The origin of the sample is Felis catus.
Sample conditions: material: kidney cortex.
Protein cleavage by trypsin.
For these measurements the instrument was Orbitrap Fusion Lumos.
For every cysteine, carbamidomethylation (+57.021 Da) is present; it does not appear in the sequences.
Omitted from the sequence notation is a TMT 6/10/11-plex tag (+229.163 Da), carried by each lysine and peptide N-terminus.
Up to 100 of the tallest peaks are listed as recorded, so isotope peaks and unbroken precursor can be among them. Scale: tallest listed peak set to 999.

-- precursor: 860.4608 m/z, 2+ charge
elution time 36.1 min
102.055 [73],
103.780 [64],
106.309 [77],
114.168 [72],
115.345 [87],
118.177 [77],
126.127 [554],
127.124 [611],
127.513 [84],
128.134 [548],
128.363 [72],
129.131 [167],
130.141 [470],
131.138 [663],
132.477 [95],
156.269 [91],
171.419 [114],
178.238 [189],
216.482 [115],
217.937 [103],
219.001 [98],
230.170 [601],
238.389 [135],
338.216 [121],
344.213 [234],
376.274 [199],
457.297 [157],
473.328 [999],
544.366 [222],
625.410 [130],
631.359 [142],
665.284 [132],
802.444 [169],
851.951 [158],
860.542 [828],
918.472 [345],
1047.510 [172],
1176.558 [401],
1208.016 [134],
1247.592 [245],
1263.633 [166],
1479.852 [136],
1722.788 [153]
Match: NLSSATDEEAPK
Confidence: 0.99
Modifications: only the fixed ones | Molecular formula: C67[13C]8H124N16[15N]2O27 | Share of listed intensity explained: 70% | Bonds covered: 8 of 11 | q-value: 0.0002 | Protein: Ladinin 1 (LAD1, A0ABI7W7V4) | Location: 36-47 | Species: Felis catus | Residues whose order the peaks leave open: A5-D7
Fragment assignments:
* 376.274 = y1
* 473.328 = y2
* 544.366 = y3
* 802.444 = y5
* 1263.633 = y10
* 344.213 = b1
* 457.297 = b2
* 631.359 = b4
* 918.472 = b7
* 1047.510 = b8
* 1176.558 = b9
* 1247.592 = b10
* 851.951 = precursor-NH3++
* 102.055 = imm E
* 230.170 = tag ion
* 126.127 = reporter ion
* 127.124 = reporter ion
* 128.134 = reporter ion
* 129.131 = reporter ion
* 130.141 = reporter ion
* 131.138 = reporter ion